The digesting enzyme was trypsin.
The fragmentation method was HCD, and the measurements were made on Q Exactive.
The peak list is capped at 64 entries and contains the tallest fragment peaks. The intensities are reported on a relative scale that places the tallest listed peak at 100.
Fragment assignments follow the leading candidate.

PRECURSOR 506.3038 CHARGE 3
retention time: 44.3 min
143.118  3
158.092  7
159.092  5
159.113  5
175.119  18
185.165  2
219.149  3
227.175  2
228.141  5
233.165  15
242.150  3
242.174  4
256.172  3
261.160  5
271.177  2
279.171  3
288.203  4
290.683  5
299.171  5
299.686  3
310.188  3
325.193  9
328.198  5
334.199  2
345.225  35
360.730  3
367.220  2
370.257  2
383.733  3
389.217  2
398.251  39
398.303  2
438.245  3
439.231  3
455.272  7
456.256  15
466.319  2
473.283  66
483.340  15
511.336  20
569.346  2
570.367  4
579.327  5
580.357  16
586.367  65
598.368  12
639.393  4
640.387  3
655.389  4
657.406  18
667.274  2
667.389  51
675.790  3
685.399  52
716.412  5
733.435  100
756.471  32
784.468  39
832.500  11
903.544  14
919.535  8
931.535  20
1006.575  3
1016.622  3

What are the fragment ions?
175.119	y1
288.203	y2
345.225	y3
473.283	y4
586.367	y5
733.435	y6
367.220	y6++
832.500	y7
919.535	y8
1006.575	y9
398.251	b4
511.336	b5
256.172	b5++
598.368	b6
299.686	b6++
685.399	b7
784.468	b8
931.535	b9
158.092	y1-NH3
271.177	y2-NH3
328.198	y3-NH3
455.272	y4-H2O
456.256	y4-NH3
569.346	y5-NH3
716.412	y6-NH3
580.357	b6-H2O
290.683	b6-H2O++
667.389	b7-H2O
334.199	b7-H2O++
383.733	b8-H2O++
370.257	a4
483.340	a5
657.406	a7
756.471	a8
903.544	a9
233.165	int(FL-CO)
242.150	int(LQ)
261.160	int(FL)
299.171	int(LQG)
389.217	int(FLQ)

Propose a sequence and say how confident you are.
1. RALGISSVFLQGLR: 0.99

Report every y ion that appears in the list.
y1, y2, y3, y4, y5, y6, y7, y8 and y9.

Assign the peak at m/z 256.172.
m/z 256.172 is assigned as b5++, that is, the first 5 residues (RALGI), charge 2+.